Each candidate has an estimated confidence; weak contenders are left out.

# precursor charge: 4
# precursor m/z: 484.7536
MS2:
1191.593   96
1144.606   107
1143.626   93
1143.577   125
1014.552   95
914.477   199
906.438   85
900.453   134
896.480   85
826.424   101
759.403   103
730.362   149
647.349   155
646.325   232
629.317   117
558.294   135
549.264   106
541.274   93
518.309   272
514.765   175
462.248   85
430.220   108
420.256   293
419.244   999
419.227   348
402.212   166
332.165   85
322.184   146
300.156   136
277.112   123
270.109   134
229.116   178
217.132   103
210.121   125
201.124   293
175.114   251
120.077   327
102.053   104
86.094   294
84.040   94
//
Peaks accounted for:
y3+	419.244
imm. L/I	86.094
a2+	201.124
y4+	518.309
b2+	229.116
y3-NH3+	402.212
y5+	647.349
y2+	322.184
b3+	300.156
b8+	900.453
y3++	210.121
imm. E	102.053
b13++	759.403
y7-NH3+	906.438
Possible peptides: {"VEALTKEELEFEVPFR": 0.90}
Mods: none | Formula: C89H138N20O28 | Matched intensity: 45% | Cleavages seen: 7 of 15 | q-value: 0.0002 | Protein: FACT complex subunit SPT16 (SUPT16H, Q9Y5B9) | Protein positions: 787-802 | Taxon: Homo sapiens | Observed mass: 1934.985 Da | Residues the ladder does not order: V1-E2, L4-E8, L9-F11, F15-R16

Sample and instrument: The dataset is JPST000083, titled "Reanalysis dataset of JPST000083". Sample source (organism): Homo sapiens. Sample conditions: strain: 414C2 induced pluripotent stem cell line; material: cells. Protein digestion was performed with trypsin. Which instrument? TripleTOF 5600.